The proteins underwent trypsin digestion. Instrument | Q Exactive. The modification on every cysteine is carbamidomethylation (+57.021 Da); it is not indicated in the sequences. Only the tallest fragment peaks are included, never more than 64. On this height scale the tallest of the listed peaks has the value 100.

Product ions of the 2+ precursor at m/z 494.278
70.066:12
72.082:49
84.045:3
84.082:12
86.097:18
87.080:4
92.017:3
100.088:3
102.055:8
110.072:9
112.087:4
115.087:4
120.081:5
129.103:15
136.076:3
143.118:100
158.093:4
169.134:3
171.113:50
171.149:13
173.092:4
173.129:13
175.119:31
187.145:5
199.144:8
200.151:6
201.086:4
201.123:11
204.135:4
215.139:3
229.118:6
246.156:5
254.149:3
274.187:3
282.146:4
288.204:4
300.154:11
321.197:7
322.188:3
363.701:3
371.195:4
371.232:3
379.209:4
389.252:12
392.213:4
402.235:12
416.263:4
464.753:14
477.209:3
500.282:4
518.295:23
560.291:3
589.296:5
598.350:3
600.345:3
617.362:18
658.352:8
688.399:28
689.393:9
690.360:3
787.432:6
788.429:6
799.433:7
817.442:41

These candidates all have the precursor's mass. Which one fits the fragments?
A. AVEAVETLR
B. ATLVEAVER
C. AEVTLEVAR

AVEAVETLR (A).

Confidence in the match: 0.99
Fragment matches:
72.082 → V immonium
84.045 → E-H2O immonium
86.097 → L/I immonium
102.055 → E immonium
112.087 → R-NH3 immonium
143.118 → a_2
158.093 → y_1-NH3
171.113 → b_2
173.092 → EA-CO internal
175.119 → y_1
187.145 → TL-CO internal
201.086 → EA internal
201.123 → VE-CO internal
215.139 → TL internal
229.118 → VE internal
282.146 → b_3-H2O
288.204 → y_2
300.154 → b_3
371.195 → b_4
389.252 → y_3
500.282 → y_4-H2O
518.295 → y_4
617.362 → y_5
688.399 → y_6
799.433 → y_7-H2O
817.442 → y_7